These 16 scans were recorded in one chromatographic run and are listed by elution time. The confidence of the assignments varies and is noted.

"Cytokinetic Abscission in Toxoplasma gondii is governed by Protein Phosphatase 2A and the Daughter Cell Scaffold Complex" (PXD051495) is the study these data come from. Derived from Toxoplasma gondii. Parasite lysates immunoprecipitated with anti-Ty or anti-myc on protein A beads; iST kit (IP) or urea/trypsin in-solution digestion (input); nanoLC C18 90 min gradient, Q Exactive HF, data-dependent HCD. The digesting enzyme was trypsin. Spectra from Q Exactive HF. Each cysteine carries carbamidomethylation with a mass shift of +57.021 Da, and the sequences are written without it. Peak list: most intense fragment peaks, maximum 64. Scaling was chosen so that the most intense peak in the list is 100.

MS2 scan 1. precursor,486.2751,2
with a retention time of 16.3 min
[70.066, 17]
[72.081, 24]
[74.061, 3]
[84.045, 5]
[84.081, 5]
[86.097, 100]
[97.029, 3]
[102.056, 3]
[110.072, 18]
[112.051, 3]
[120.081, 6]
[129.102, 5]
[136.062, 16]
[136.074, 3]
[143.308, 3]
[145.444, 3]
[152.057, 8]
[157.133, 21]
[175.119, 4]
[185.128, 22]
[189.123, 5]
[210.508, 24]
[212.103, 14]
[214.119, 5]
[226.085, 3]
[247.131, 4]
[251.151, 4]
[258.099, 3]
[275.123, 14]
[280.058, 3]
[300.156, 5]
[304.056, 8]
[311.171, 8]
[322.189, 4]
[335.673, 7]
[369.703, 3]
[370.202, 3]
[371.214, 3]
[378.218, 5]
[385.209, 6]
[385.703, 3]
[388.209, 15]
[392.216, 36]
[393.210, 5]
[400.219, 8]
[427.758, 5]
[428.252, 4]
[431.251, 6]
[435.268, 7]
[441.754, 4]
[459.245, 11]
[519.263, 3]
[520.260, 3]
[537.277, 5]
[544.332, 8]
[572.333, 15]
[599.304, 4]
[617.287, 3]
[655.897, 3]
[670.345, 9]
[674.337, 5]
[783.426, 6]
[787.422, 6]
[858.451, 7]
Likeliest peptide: none found
Measured neutral mass: 970.536 Da

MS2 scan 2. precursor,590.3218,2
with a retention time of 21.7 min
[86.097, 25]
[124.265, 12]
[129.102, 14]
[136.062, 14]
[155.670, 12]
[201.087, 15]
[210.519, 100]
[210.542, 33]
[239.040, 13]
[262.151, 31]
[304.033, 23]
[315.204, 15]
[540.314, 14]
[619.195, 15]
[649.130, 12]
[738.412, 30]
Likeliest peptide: AEGALPTPQPAK
Confidence in the match: 90%
Calculated monoisotopic mass: 1178.6295 Da | Error: -0.4 ppm | Cleavages seen: 4 of 11 | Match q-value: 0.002 | Protein's organism: Toxoplasma gondii | Measured neutral mass: 1178.629 Da
Ion assignments:
| m/z | ion |
|---|---|
| 86.097 | Imm-L/I |
| 129.102 | y1-H2O |
| 201.087 | b2 |
| 315.204 | y3 |
| 540.314 | y5 |
| 738.412 | y7 |

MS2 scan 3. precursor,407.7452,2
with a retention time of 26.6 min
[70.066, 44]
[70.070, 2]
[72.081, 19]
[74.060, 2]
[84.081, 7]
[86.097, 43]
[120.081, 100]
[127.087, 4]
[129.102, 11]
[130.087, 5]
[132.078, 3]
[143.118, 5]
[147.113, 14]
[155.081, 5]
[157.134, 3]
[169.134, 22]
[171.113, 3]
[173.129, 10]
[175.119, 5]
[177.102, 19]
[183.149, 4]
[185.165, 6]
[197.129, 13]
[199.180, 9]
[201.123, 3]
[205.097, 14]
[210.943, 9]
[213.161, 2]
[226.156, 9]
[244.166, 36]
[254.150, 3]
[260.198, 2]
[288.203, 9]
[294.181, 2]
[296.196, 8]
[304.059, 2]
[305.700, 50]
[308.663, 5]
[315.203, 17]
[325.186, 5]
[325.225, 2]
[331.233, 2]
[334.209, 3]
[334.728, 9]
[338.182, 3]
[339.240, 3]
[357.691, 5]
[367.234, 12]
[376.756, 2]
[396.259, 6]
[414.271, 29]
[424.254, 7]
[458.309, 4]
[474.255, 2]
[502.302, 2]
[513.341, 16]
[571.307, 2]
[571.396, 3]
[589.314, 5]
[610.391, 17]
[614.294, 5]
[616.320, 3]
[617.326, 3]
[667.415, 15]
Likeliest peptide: unidentified
Measured neutral mass: 813.476 Da

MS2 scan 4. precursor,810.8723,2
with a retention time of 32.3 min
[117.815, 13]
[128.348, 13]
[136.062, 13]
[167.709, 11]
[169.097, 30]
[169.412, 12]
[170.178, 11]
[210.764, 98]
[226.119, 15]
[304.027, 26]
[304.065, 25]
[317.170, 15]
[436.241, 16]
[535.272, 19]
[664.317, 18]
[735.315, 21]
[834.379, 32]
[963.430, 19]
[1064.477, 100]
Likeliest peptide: MTGPAVTEVEGSAEDK
Confidence in the match: 90%
Calculated monoisotopic mass: 1619.7349 Da | Error: -3.0 ppm | Cleavages seen: 4 of 15 | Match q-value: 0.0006 | Protein's organism: Toxoplasma gondii | Measured neutral mass: 1619.730 Da
Ion assignments:
| m/z | ion |
|---|---|
| 226.119 | internal-GPA |
| 735.315 | y7 |
| 834.379 | y8 |
| 963.430 | y9 |
| 1064.477 | y10 |

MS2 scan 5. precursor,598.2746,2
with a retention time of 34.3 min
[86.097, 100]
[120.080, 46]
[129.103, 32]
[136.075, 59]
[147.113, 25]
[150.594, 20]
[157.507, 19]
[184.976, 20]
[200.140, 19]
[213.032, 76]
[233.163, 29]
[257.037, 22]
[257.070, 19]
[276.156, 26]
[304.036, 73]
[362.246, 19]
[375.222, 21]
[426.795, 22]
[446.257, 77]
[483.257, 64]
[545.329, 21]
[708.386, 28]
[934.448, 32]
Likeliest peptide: no peptide assigned
Measured neutral mass: 1194.535 Da

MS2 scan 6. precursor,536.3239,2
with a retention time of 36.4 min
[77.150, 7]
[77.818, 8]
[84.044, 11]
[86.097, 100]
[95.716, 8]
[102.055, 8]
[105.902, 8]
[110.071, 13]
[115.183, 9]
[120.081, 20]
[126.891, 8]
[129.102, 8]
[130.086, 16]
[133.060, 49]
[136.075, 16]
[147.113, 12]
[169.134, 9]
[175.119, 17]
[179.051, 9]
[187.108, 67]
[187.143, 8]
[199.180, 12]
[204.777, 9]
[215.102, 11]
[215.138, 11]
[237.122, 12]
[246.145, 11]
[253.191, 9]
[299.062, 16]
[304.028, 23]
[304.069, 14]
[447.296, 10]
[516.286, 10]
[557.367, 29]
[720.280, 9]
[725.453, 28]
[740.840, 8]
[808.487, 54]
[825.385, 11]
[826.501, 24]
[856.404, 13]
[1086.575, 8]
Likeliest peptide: unknown
Measured neutral mass: 1070.633 Da

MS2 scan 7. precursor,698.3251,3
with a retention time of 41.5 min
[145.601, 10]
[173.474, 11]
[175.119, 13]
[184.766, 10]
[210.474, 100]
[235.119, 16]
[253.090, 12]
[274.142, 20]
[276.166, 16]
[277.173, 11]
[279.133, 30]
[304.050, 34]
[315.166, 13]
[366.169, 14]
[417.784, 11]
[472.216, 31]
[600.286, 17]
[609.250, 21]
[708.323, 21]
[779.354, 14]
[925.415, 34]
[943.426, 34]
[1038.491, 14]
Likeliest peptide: no peptide assigned
Measured neutral mass: 2091.953 Da

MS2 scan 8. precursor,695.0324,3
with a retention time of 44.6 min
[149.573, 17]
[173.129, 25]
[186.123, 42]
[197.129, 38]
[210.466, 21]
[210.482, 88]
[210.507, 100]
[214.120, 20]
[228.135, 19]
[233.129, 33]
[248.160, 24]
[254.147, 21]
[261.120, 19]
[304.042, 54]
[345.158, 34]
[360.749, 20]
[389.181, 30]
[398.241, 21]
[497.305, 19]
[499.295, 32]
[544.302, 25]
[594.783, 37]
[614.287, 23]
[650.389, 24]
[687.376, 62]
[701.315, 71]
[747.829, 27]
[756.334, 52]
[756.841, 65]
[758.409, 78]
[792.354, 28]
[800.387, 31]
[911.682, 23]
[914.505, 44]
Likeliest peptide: no confident match
Measured neutral mass: 2082.075 Da

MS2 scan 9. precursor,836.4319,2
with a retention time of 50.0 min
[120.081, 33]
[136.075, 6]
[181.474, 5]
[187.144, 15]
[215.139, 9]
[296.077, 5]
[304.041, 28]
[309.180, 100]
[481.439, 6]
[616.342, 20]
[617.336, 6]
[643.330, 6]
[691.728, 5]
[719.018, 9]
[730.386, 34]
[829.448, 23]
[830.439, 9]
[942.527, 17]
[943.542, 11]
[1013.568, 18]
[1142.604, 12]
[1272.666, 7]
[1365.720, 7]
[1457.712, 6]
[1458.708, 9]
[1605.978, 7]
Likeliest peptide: none found
Measured neutral mass: 1670.849 Da

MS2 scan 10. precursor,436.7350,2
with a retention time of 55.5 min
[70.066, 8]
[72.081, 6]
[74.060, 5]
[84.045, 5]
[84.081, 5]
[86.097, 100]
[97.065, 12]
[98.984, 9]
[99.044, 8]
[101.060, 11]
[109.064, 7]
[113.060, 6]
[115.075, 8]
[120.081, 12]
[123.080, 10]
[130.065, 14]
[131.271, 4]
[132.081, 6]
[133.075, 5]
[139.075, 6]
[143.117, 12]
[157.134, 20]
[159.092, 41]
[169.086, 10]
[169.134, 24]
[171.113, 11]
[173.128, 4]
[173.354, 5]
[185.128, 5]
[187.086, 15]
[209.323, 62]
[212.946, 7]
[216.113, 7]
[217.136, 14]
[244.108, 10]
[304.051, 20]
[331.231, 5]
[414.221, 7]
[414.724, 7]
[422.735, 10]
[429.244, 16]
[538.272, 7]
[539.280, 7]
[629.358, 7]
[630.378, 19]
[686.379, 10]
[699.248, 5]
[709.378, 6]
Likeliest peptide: unidentified
Measured neutral mass: 871.455 Da

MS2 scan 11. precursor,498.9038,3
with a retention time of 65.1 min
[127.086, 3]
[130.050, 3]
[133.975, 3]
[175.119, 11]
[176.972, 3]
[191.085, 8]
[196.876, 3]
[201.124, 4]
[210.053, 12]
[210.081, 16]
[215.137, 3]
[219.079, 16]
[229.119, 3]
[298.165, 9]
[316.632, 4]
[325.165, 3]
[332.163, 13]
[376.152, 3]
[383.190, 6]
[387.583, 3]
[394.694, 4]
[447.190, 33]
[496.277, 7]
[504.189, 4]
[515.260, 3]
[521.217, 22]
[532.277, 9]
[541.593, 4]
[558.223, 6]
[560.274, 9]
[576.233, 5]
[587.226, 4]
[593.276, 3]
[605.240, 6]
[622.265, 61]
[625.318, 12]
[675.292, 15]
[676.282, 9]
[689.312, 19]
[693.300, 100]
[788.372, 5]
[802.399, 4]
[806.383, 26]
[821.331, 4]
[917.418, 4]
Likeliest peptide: unidentified
Measured neutral mass: 1493.690 Da

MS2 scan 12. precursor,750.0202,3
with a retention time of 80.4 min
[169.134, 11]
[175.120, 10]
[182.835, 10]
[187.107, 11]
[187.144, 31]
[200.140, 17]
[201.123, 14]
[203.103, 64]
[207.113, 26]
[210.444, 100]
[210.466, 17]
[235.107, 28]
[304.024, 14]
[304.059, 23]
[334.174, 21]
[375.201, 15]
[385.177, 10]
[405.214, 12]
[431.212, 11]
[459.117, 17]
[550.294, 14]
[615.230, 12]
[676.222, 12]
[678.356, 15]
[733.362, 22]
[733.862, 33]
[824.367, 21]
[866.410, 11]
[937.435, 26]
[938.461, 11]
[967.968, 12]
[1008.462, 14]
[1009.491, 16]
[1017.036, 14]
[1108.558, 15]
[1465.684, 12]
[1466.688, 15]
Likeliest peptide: no peptide assigned
Measured neutral mass: 2247.039 Da

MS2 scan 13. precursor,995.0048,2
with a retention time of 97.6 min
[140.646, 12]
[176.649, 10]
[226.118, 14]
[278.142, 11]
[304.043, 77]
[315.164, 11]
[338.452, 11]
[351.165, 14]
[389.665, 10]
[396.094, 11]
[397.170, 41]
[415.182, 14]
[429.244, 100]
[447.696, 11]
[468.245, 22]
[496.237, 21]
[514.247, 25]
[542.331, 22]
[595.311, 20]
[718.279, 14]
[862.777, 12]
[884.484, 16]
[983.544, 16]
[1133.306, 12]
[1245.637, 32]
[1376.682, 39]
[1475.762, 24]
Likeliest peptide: ELGDVVMFDVVQDLPQGK
Confidence in the match: 90%
Calculated monoisotopic mass: 1987.9925 Da | Error: +1.3 ppm | Cleavages seen: 8 of 17 | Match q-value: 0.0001 | Protein's organism: Toxoplasma gondii | Measured neutral mass: 1987.995 Da
Ion assignments:
| m/z | ion |
|---|---|
| 226.118 | internal-PQ |
| 315.164 | y3-NH3 |
| 397.170 | b4-H2O |
| 415.182 | b4 |
| 429.244 | y4 |
| 496.237 | b5-H2O |
| 514.247 | b5 |
| 542.331 | y5 |
| 595.311 | b6-H2O |
| 884.484 | y8 |
| 983.544 | y9 |
| 1245.637 | y11 |
| 1376.682 | y12 |
| 1475.762 | y13 |

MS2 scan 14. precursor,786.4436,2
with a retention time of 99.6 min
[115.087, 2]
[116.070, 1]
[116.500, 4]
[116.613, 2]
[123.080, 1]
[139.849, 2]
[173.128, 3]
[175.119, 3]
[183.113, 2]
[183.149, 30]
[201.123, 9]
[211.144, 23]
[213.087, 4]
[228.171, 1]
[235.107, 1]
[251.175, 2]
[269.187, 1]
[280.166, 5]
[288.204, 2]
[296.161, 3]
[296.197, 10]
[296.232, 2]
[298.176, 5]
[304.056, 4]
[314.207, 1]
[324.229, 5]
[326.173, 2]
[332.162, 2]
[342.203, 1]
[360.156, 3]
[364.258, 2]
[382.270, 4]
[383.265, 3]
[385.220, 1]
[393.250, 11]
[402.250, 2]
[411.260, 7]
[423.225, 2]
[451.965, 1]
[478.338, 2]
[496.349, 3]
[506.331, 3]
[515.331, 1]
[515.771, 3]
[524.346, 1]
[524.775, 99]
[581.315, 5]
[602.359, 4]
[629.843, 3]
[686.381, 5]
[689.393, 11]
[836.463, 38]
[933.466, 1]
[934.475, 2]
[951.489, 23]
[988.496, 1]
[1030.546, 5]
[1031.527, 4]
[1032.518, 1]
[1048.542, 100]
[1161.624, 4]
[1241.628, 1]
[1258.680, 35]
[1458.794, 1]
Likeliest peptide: no peptide assigned
Measured neutral mass: 1570.873 Da

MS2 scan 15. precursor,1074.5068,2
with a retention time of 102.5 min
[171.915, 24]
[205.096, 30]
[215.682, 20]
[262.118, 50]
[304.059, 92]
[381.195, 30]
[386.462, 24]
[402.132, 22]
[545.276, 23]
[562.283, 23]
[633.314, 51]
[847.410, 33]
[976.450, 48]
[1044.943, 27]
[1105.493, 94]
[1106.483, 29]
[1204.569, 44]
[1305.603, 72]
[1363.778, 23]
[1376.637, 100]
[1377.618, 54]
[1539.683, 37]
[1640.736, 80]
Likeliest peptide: GFGFVTYATVEEVDAAMNAR
Confidence in the match: 90%
Calculated monoisotopic mass: 2146.9994 Da | Error: -0.1 ppm | Cleavages seen: 12 of 19 | Measured neutral mass: 2146.999 Da
Ion assignments:
| m/z | ion |
|---|---|
| 205.096 | b2 |
| 262.118 | b3 |
| 562.283 | y5 |
| 633.314 | y6 |
| 847.410 | y8 |
| 976.450 | y9 |
| 1105.493 | y10 |
| 1204.569 | y11 |
| 1305.603 | y12 |
| 1376.637 | y13 |
| 1539.683 | y14 |
| 1640.736 | y15 |

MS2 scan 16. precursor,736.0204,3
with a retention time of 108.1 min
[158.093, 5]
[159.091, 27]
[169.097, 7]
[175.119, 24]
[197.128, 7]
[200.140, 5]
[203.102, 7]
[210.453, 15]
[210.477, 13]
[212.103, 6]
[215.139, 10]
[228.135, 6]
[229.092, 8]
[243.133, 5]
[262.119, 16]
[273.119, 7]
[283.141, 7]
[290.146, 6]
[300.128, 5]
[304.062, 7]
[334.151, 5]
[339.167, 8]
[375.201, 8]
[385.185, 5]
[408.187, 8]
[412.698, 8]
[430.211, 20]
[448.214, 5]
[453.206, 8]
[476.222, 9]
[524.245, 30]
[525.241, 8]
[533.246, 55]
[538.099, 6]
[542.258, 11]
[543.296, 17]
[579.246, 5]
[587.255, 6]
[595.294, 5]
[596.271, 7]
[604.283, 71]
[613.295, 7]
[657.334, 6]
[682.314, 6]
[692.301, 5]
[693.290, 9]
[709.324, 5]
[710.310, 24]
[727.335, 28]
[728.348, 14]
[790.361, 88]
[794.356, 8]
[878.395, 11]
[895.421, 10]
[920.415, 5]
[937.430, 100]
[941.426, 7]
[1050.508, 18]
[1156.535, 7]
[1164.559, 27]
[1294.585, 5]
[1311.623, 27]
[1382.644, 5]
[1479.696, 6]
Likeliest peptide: unidentified
Measured neutral mass: 2205.039 Da